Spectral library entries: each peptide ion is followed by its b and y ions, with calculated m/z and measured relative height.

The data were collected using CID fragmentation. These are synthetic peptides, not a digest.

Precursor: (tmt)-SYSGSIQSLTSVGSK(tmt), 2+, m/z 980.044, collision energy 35
317.202 10 b1
376.276 22 y1
463.308 17 y2
480.266 20 b2
520.329 100 y3
567.298 22 b3
568.330 4 y9(2+)
619.398 35 y4
624.319 17 b4
706.430 63 y5
711.351 58 b5
807.477 92 y6
821.946 1 y14(2+)
824.435 54 b6
920.561 33 y7
952.494 68 b7
1007.593 66 y8
1039.526 38 b8
1135.652 71 y9
1152.610 37 b9
1248.736 24 y10
1253.657 43 b10
1335.768 14 y11
1340.690 22 b11
1392.790 28 y12
1439.758 26 b12
1479.822 33 y13
1496.779 16 b13
1583.811 14 b14
1642.885 16 y14

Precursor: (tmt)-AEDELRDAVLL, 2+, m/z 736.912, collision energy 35
245.186 1 y2
301.207 5 b1
430.250 10 b2
472.256 9 b6(2+)
522.290 1 y9(2+)
530.318 57 y5
545.277 59 b3
565.288 19 b8(2+)
614.822 44 b9(2+)
671.364 100 b10(2+)
674.319 41 b4
686.420 6 y6
787.404 8 b5
799.504 44 y7
928.546 47 y8
1043.573 11 y9
1058.532 1 b7
1129.569 2 b8
1172.616 6 y10
1228.637 7 b9

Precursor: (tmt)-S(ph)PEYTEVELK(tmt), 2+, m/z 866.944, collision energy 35
376.276 19 y1
397.169 41 b1
474.284 1 y6(2+)
489.360 20 y2
618.402 16 y3
620.337 1 y8(2+)
623.264 13 b3
668.864 2 y9(2+)
717.471 17 y4
786.327 19 b4
846.513 15 y5
947.561 24 y6
1016.418 6 b6
1110.624 20 y7
1115.486 7 b7
1239.667 2 y8
1244.529 11 b8
1336.720 100 y9
1357.613 8 b9

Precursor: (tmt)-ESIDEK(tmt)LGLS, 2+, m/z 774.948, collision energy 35
359.213 11 b1
446.245 9 b2
559.329 7 b3
580.832 38 b6(2+)
637.374 28 b7(2+)
665.885 51 b8(2+)
674.356 75 b4
722.427 100 b9(2+)
746.497 19 y5
803.398 15 b5
875.540 51 y6
990.567 12 y7
1103.651 5 y8
1160.656 1 b6
1190.683 15 y9

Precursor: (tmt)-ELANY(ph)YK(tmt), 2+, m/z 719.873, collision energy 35
359.213 87 b1
376.276 35 y1
448.709 3 y4(2+)
472.297 79 b2
484.228 1 y5(2+)
539.339 32 y2
540.770 13 y6(2+)
543.334 59 b3
657.377 39 b4
782.369 23 y3
896.412 74 y4
900.407 19 b5
967.449 100 y5
1063.470 32 b6
1080.533 68 y6

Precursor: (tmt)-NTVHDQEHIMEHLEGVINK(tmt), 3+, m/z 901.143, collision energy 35
344.213 4 b1
376.276 22 y1
380.250 4 y5(2+)
398.711 1 b5(2+)
445.261 6 b2
462.740 2 b6(2+)
490.319 33 y2
501.313 4 y7(2+)
527.262 8 b7(2+)
544.329 8 b3
569.843 7 y8(2+)
595.791 64 b8(2+)
603.403 54 y3
634.364 29 y9(2+)
652.333 35 b9(2+)
681.388 13 b4
699.884 11 y10(2+)
702.471 18 y4
717.854 27 b10(2+)
756.426 12 y11(2+)
759.493 78 y5
782.375 80 b11(2+)
796.415 51 b5
824.956 28 y12(2+)
850.904 100 b12(2+)
888.535 59 y6
889.477 26 y13(2+)
907.446 12 b13(2+)
924.474 8 b6
953.506 13 y14(2+)
971.968 89 b14(2+)
1000.478 38 b15(2+)
1001.619 51 y7
1011.020 9 y15(2+)
1050.013 66 b16(2+)
1053.516 21 b7
1079.549 20 y16(2+)
1106.555 36 b17(2+)
1129.083 2 y17(2+)
1138.678 31 y8
1163.576 24 b18(2+)
1179.607 8 y18(2+)
1190.575 11 b8
1267.721 15 y9
1303.659 12 b9
1398.761 14 y10
1434.700 6 b10
1511.845 2 y11
1563.742 8 b11
1648.904 4 y12

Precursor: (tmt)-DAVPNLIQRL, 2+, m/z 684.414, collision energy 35
288.203 1 y2
345.197 27 b1
416.234 45 b2
476.801 1 y8(2+)
512.319 1 y9(2+)
515.303 75 b3
529.346 4 y4
618.867 40 b9(2+)
642.430 3 y5
726.398 16 b5
756.473 2 y6
839.482 22 b6
853.525 100 y7
952.567 35 b7
1023.631 29 y9
1080.625 5 b8

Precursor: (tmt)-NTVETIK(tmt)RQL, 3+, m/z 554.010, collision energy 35
344.213 9 b1
445.261 14 b2
494.329 100 y6(2+)
544.329 14 b3
608.385 14 y8(2+)
622.884 55 b7(2+)
658.909 27 y9(2+)
673.372 77 b4
700.935 5 b8(2+)
773.519 5 y4
774.419 14 b5

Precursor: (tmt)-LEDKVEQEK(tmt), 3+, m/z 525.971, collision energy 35
317.192 2 y3(2+)
343.254 5 b1
358.213 2 b4(2+)
376.276 50 y1
407.747 13 b5(2+)
431.248 4 y5(2+)
472.297 29 b2
495.295 10 y6(2+)
505.318 100 y2
536.298 3 b7(2+)
552.809 8 y7(2+)
587.324 19 b3
600.819 9 b8(2+)
617.330 5 y8(2+)
633.377 30 y3
715.419 17 b4
762.419 19 y4
814.487 11 b5
861.488 4 y5
943.530 3 b6

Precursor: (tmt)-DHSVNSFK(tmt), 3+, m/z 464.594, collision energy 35
241.632 9 b2(2+)
262.176 5 y2(2+)
285.148 47 b3(2+)
305.692 5 y3(2+)
334.682 60 b4(2+)
345.197 4 b1
362.713 19 y4(2+)
376.276 92 y1
391.703 88 b5(2+)
412.247 10 y5(2+)
435.219 43 b6(2+)
482.256 25 b2
508.754 9 b7(2+)
523.344 79 y2
524.293 22 y7(2+)
569.288 25 b3
610.376 60 y3
668.357 44 b4
724.419 100 y4
782.399 3 b5
823.488 3 y5